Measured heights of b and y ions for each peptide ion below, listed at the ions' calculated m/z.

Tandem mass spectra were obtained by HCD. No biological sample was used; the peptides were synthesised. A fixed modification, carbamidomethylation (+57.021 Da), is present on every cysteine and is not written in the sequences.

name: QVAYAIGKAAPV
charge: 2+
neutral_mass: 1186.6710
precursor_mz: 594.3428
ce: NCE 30
|| mz || Relative intensity || Annotation ||
|| 215.139 || 999 || y(2) ||
|| 228.134 || 210 || b(2) ||
|| 286.176 || 80 || y(3) ||
|| 299.171 || 150 || b(3) ||
|| 462.235 || 20 || b(4) ||
|| 485.308 || 20 || y(5) ||
|| 533.272 || 30 || b(5) ||
|| 542.330 || 210 || y(6) ||
|| 646.356 || 20 || b(6) ||
|| 655.414 || 130 || y(7) ||
|| 703.377 || 10 || b(7) ||
|| 726.451 || 150 || y(8) ||
|| 889.514 || 80 || y(9) ||
|| 902.509 || 40 || b(9) ||
|| 960.551 || 150 || y(10) ||

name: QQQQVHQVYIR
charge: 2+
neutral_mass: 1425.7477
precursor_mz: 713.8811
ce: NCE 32
|| mz || Relative intensity || Annotation ||
|| 175.119 || 290 || y(1) ||
|| 257.124 || 250 || b(2) ||
|| 288.203 || 100 || y(2) ||
|| 385.183 || 190 || b(3) ||
|| 408.230 || 100 || y(6)²⁺ ||
|| 451.266 || 290 || y(3) ||
|| 457.764 || 30 || y(7)²⁺ ||
|| 513.242 || 30 || b(4) ||
|| 521.793 || 10 || y(8)²⁺ ||
|| 550.335 || 240 || y(4) ||
|| 585.823 || 50 || y(9)²⁺ ||
|| 612.310 || 30 || b(5) ||
|| 649.852 || 30 || y(10)²⁺ ||
|| 678.393 || 460 || y(5) ||
|| 749.369 || 70 || b(6) ||
|| 815.452 || 999 || y(6) ||
|| 877.427 || 30 || b(7) ||
|| 914.521 || 410 || y(7) ||
|| 976.496 || 20 || b(8) ||
|| 1042.579 || 330 || y(8) ||
|| 1139.559 || 20 || b(9) ||
|| 1170.638 || 390 || y(9) ||

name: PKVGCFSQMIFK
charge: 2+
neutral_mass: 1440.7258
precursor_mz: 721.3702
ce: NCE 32
|| mz || Relative intensity || Annotation ||
|| 147.113 || 631 || y(1) ||
|| 226.155 || 999 || b(2) ||
|| 294.181 || 736 || y(2) ||
|| 325.223 || 631 || b(3) ||
|| 407.265 || 158 || y(3) ||
|| 452.721 || 53 || b(8)²⁺ ||
|| 538.306 || 158 || y(4) ||
|| 666.364 || 53 || y(5) ||
|| 672.844 || 368 || y(11)²⁺ ||
|| 689.344 || 105 || b(6) ||
|| 753.396 || 158 || y(6) ||
|| 900.465 || 158 || y(7) ||
|| 904.435 || 105 || b(8) ||
|| 1035.475 || 315 || b(9) ||
|| 1060.495 || 105 || y(8) ||
|| 1117.517 || 631 || y(9) ||
|| 1148.559 || 315 || b(10) ||
|| 1216.585 || 736 || y(10) ||
|| 1295.628 || 53 || b(11) ||

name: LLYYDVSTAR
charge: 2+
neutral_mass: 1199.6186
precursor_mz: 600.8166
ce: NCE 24
|| mz || Relative intensity || Annotation ||
|| 227.175 || 480 || b(2) ||
|| 246.156 || 10 || y(2) ||
|| 347.204 || 30 || y(3) ||
|| 390.239 || 140 || b(3) ||
|| 434.236 || 130 || y(4) ||
|| 487.733 || 220 || y(8)²⁺ ||
|| 533.304 || 110 || y(5) ||
|| 544.275 || 40 || y(9)²⁺ ||
|| 553.302 || 10 || b(4) ||
|| 648.331 || 370 || y(6) ||
|| 668.329 || 20 || b(5) ||
|| 767.397 || 10 || b(6) ||
|| 811.394 || 490 || y(7) ||
|| 974.458 || 999 || y(8) ||
|| 1087.542 || 80 || y(9) ||

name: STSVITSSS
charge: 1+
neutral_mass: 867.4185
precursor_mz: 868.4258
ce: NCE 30
|| mz || Relative intensity || Annotation ||
|| 189.087 || 129 || b(2) ||
|| 193.082 || 81 || y(2) ||
|| 276.119 || 274 || b(3) ||
|| 280.114 || 129 || y(3) ||
|| 375.187 || 999 || b(4) ||
|| 381.162 || 129 || y(4) ||
|| 488.271 || 306 || b(5) ||
|| 494.246 || 161 || y(5) ||
|| 589.319 || 177 || b(6) ||

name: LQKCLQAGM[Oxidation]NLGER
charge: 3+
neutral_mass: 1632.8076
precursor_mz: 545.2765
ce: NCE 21
|| mz || Relative intensity || Annotation ||
|| 175.119 || 30 || y(1) ||
|| 242.150 || 270 || b(2) ||
|| 361.183 || 250 || y(3) ||
|| 368.176 || 70 || y(6)²⁺ ||
|| 386.213 || 160 || b(6)²⁺ ||
|| 396.687 || 100 || y(7)²⁺ ||
|| 421.731 || 130 || b(7)²⁺ ||
|| 432.206 || 190 || y(8)²⁺ ||
|| 450.242 || 50 || b(8)²⁺ ||
|| 474.267 || 70 || y(4) ||
|| 496.235 || 110 || y(9)²⁺ ||
|| 523.760 || 80 || b(9)²⁺ ||
|| 530.276 || 60 || b(4) ||
|| 552.777 || 30 || y(10)²⁺ ||
|| 580.781 || 80 || b(10)²⁺ ||
|| 588.310 || 220 || y(5) ||
|| 632.792 || 70 || y(11)²⁺ ||
|| 637.323 || 100 || b(11)²⁺ ||
|| 643.360 || 80 || b(5) ||
|| 696.840 || 999 || y(12)²⁺ ||
|| 730.355 || 20 || b(13)²⁺ ||
|| 735.345 || 100 || y(6) ||
|| 760.869 || 260 || y(13)²⁺ ||
|| 771.418 || 100 || b(6) ||
|| 792.367 || 240 || y(7) ||
|| 842.455 || 50 || b(7) ||
|| 863.404 || 280 || y(8) ||
|| 899.477 || 30 || b(8) ||

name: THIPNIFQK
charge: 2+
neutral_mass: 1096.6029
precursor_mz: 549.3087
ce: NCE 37
|| mz || Relative intensity || Annotation ||
|| 147.113 || 70 || y(1) ||
|| 239.114 || 999 || b(2) ||
|| 275.171 || 50 || y(2) ||
|| 325.187 || 290 || y(5)²⁺ ||
|| 352.198 || 340 || b(3) ||
|| 422.240 || 140 || y(3) ||
|| 535.324 || 40 || y(4) ||
|| 563.294 || 40 || b(5) ||
|| 649.367 || 40 || y(5) ||
|| 676.378 || 60 || b(6) ||
|| 746.420 || 320 || y(6) ||
|| 859.504 || 80 || y(7) ||

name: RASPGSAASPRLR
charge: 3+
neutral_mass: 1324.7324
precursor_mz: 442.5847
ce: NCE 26
|| mz || Relative intensity || Annotation ||
|| 175.119 || 458 || y(1) ||
|| 228.146 || 21 || b(2) ||
|| 271.182 || 229 || y(4)²⁺ ||
|| 278.646 || 83 || b(6)²⁺ ||
|| 288.203 || 62 || y(2) ||
|| 314.164 || 229 || b(7)²⁺ ||
|| 314.698 || 83 || y(5)²⁺ ||
|| 315.178 || 83 || b(3) ||
|| 349.683 || 229 || b(8)²⁺ ||
|| 350.217 || 125 || y(6)²⁺ ||
|| 385.735 || 62 || y(7)²⁺ ||
|| 393.199 || 166 || b(9)²⁺ ||
|| 429.251 || 62 || y(8)²⁺ ||
|| 469.252 || 270 || b(5) ||
|| 506.288 || 479 || y(10)²⁺ ||
|| 519.776 || 375 || b(11)²⁺ ||
|| 541.357 || 229 || y(4) ||
|| 549.804 || 333 || y(11)²⁺ ||
|| 556.284 || 416 || b(6) ||
|| 576.318 || 437 || b(12)²⁺ ||
|| 585.323 || 999 || y(12)²⁺ ||
|| 627.321 || 624 || b(7) ||
|| 698.358 || 333 || b(8) ||
|| 699.426 || 62 || y(6) ||
|| 785.390 || 104 || b(9) ||

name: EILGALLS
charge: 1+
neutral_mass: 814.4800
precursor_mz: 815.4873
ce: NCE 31
|| mz || Relative intensity || Annotation ||
|| 219.134 || 90 || y(2) ||
|| 243.134 || 300 || b(2) ||
|| 356.218 || 130 || b(3) ||
|| 413.239 || 150 || b(4) ||
|| 484.277 || 999 || b(5) ||
|| 597.361 || 470 || b(6) ||
|| 710.445 || 70 || b(7) ||

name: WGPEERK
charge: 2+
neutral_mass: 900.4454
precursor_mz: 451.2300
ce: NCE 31
|| mz || Relative intensity || Annotation ||
|| 147.113 || 30 || y(1) ||
|| 244.108 || 160 || b(2) ||
|| 303.214 || 90 || y(2) ||
|| 329.680 || 889 || y(5)²⁺ ||
|| 358.190 || 250 || y(6)²⁺ ||
|| 432.257 || 210 || y(3) ||
|| 561.299 || 150 || y(4) ||
|| 658.352 || 659 || y(5) ||
|| 715.373 || 999 || y(6) ||
|| 755.347 || 10 || b(6) ||

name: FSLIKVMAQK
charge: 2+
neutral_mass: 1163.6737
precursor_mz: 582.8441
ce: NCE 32
|| mz || Relative intensity || Annotation ||
|| 147.113 || 480 || y(1) ||
|| 235.108 || 500 || b(2) ||
|| 275.171 || 120 || y(2) ||
|| 346.208 || 250 || y(3) ||
|| 348.192 || 340 || b(3) ||
|| 352.710 || 120 || y(6)²⁺ ||
|| 409.252 || 140 || y(7)²⁺ ||
|| 461.276 || 130 || b(4) ||
|| 465.794 || 440 || y(8)²⁺ ||
|| 477.249 || 340 || y(4) ||
|| 509.310 || 729 || y(9)²⁺ ||
|| 576.317 || 579 || y(5) ||
|| 589.371 || 30 || b(5) ||
|| 688.439 || 140 || b(6) ||
|| 704.412 || 999 || y(6) ||
|| 817.496 || 589 || y(7) ||
|| 819.480 || 90 || b(7) ||
|| 890.517 || 130 || b(8) ||
|| 930.581 || 240 || y(8) ||
|| 1017.612 || 130 || y(9) ||
|| 1018.575 || 100 || b(9) ||

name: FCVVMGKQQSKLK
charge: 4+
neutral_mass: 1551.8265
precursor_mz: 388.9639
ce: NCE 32
|| mz || Relative intensity || Annotation ||
|| 147.113 || 569 || y(1) ||
|| 238.166 || 10 || y(4)²⁺ ||
|| 260.197 || 400 || y(2) ||
|| 306.191 || 10 || y(8)³⁺ ||
|| 308.106 || 999 || b(2) ||
|| 349.871 || 10 || y(9)³⁺ ||
|| 366.224 || 20 || y(6)²⁺ ||
|| 388.292 || 110 || y(3) ||
|| 407.175 || 569 || b(3) ||
|| 430.272 || 170 || y(7)²⁺ ||
|| 458.782 || 849 || y(8)²⁺ ||
|| 469.260 || 10 || y(12)³⁺ ||
|| 475.324 || 270 || y(4) ||
|| 506.243 || 80 || b(4) ||
|| 524.303 || 939 || y(9)²⁺ ||
|| 573.837 || 410 || y(10)²⁺ ||
|| 603.382 || 220 || y(5) ||
|| 623.371 || 30 || y(11)²⁺ ||
|| 731.441 || 340 || y(6) ||
|| 859.536 || 50 || y(7) ||
|| 916.557 || 340 || y(8) ||
|| 1047.598 || 60 || y(9) ||